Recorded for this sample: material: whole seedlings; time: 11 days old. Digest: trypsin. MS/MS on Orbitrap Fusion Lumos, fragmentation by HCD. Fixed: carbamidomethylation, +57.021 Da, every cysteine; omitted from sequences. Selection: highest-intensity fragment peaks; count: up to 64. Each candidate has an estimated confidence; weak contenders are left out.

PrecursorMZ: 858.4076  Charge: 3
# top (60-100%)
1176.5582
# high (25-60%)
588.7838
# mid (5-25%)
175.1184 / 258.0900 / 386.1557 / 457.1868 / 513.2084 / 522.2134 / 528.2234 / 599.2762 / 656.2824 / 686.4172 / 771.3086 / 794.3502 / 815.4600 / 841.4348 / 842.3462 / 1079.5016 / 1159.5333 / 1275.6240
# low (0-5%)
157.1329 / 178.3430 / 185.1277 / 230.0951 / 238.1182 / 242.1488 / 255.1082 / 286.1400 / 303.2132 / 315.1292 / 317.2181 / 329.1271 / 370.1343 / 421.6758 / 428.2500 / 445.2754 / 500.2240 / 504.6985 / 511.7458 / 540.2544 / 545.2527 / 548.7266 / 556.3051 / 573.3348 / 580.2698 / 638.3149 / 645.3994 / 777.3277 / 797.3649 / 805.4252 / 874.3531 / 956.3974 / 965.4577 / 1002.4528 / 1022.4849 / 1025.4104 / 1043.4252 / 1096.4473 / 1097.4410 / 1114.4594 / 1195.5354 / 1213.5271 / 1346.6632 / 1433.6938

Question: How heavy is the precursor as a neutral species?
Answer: Subtract 1.00728 from the m/z and multiply the result by 3: 2572.201 Da.

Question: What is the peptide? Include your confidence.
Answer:
1. LAPCAGAAQDANSAVPGGCCTQIKR (confidence 99%)

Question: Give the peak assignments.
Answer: y1 +R at 175.1184; y2 +K at 303.2132; y5 +TQI at 645.3994; y6 +C at 805.4252; y7 +C at 965.4577; y8 +G at 1022.4849; y8^2 at 511.7458; y9 +G at 1079.5016; y9^2 at 540.2544; y10 +P at 1176.5582; y10^2 at 588.7838; y11 +V at 1275.6240; y11^2 at 638.3149; y12 +A at 1346.6632; y13 +S at 1433.6938; b2 +LA at 185.1277; y10-NH3 at 1159.5333; y10-NH3^2 at 580.2698; a2 at 157.1329; PC-CO internal at 230.0951; QI internal at 242.1488; PC internal at 258.0900; AQD internal at 315.1292; APC internal at 329.1271; PCAGA internal at 457.1868; PCAGAA internal at 528.2234